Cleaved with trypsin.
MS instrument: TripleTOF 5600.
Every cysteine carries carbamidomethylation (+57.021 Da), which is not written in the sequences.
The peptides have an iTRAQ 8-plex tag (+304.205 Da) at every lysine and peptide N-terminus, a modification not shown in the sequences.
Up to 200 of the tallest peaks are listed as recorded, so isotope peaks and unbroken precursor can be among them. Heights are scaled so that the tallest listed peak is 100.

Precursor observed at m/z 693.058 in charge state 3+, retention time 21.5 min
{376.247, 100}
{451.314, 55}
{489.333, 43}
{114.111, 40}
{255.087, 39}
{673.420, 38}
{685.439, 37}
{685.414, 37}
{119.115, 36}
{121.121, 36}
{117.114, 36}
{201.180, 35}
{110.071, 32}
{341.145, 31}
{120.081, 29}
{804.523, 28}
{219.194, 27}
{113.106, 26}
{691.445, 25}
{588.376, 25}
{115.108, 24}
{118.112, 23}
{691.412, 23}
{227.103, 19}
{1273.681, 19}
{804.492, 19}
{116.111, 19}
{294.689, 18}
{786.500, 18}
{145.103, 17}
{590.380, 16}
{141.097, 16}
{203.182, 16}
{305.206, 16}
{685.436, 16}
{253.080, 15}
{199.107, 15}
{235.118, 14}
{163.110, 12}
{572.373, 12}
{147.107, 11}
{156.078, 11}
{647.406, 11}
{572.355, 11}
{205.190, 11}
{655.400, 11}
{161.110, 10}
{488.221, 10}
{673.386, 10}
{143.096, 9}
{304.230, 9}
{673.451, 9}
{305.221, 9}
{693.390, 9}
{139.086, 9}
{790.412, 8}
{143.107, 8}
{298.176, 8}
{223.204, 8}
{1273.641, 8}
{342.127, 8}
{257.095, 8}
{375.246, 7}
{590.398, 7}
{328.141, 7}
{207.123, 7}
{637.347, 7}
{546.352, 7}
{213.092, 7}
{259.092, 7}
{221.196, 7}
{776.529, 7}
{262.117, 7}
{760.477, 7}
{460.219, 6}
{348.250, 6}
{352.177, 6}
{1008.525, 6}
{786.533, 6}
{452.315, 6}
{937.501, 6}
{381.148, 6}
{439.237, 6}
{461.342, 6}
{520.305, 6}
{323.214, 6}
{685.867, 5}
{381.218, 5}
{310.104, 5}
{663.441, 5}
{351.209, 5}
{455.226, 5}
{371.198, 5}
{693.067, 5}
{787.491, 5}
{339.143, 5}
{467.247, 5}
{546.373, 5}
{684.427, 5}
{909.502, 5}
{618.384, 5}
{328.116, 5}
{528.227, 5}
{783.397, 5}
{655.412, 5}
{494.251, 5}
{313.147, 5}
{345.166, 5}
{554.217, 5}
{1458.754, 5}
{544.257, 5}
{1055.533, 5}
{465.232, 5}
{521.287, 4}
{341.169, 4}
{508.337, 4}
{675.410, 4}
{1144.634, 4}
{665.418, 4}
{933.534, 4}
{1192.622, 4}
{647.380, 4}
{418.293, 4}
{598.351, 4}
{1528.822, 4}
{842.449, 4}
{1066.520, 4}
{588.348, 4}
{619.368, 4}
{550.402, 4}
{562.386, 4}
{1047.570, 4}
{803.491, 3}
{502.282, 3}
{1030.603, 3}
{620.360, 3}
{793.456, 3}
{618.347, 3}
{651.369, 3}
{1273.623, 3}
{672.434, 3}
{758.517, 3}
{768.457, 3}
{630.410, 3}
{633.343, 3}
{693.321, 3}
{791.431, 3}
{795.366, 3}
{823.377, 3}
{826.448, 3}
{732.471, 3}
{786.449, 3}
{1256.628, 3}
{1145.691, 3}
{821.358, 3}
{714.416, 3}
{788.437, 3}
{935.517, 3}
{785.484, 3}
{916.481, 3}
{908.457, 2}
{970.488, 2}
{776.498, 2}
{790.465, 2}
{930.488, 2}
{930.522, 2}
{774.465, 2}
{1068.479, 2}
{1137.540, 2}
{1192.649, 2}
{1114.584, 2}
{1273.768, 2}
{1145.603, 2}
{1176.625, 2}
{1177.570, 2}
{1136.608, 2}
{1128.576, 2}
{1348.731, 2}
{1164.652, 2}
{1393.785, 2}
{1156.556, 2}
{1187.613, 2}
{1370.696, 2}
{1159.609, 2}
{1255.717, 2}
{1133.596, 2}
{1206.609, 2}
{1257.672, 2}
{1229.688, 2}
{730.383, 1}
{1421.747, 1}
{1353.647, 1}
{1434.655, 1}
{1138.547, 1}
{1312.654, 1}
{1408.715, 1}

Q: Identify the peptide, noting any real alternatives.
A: AITTIPENFTPHK
Probability: 99%

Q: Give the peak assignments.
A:
* 451.31 = y1
* 588.38 = y2
* 294.69 = y2^2
* 685.44 = y3
* 933.53 = y5
* 1047.57 = y6
* 1176.63 = y7
* 1273.68 = y8
* 637.35 = y8^2
* 376.25 = b1
* 489.33 = b2
* 590.38 = b3
* 804.52 = b5
* 1030.60 = b7
* 1144.63 = b8
* 768.46 = y4-18
* 1159.61 = y7-17
* 572.37 = b3-18
* 673.42 = b4-18
* 786.50 = b5-18
* 348.25 = a1
* 461.34 = a2
* 562.39 = a3
* 693.07 = p^3
* 341.15 = int. PEN
* 460.22 = int. NFTP
* 110.07 = immonium H
* 113.11 = reporter ion
* 114.11 = reporter ion
* 115.11 = reporter ion
* 116.11 = reporter ion
* 117.11 = reporter ion
* 118.11 = reporter ion
* 119.12 = reporter ion
* 121.12 = reporter ion
* 452.32 = y1 M+1